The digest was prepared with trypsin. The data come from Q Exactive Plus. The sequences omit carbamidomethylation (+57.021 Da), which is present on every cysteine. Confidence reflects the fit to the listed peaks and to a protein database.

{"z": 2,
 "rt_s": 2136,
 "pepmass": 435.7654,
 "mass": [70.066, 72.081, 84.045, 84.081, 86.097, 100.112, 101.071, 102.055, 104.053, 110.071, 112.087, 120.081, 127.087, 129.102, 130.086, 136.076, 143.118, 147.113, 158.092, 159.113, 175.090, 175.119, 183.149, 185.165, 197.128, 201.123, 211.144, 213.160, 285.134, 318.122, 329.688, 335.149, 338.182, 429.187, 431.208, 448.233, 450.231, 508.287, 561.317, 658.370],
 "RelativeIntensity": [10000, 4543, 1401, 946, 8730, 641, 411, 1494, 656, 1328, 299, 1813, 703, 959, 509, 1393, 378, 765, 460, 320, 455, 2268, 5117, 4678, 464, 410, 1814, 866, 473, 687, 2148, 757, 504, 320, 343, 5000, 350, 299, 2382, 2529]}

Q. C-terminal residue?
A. The residue is arginine (R).

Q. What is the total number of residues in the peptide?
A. Length: 7 residues.

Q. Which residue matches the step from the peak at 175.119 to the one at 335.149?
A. The match is cysteine (C) with carbamidomethylation: gap 160.030, residue mass 160.031.

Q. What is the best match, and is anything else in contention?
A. LVPIICR
Confidence in the match: 98%

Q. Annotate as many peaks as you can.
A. immonium P 70.066; immonium V 72.081; immonium L/I 86.097; immonium R-NH3 112.087; y1-NH3 158.092; y1 175.119; int(PI-CO) 183.149; a2 185.165; int(VP) 197.128; int(PI) 211.144; b2 213.160; y2-NH3 318.122; y5²⁺ 329.688; y2 335.149; y3-NH3 431.208; y3 448.233; y4 561.317; y5 658.370

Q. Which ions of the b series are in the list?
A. b2.

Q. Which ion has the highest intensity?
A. You are looking at immonium P at m/z 70.066, which corresponds to the immonium ion of proline.

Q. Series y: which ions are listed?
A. y1, y2, y3, y4 and y5.